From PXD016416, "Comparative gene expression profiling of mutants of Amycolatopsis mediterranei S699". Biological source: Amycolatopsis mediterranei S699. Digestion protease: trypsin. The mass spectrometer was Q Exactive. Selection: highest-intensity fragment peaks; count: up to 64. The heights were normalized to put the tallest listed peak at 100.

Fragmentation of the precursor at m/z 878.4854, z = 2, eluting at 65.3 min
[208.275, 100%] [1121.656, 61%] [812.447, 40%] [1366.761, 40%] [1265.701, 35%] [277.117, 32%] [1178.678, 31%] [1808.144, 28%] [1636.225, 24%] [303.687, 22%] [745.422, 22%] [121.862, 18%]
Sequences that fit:
1) EFITSGPLVALAVEGPR, probability 90%
Modified residues: none; Chemical formula: C80H130N20O24; Error: -0.2 ppm; Backbone bonds with an ion: 6 of 16; Protein: Nucleoside diphosphate kinase (ndk, A0A9R0P2Y8); Protein positions: 64-80; Organism: Amycolatopsis mediterranei; Order not fixed by the main ion series: E1-F2, P7-V9, A10-R17
What each peak is: 277.12 b2 | 812.45 y8 | 1121.66 y11 | 1178.68 y12 | 1265.70 y13 | 1366.76 y14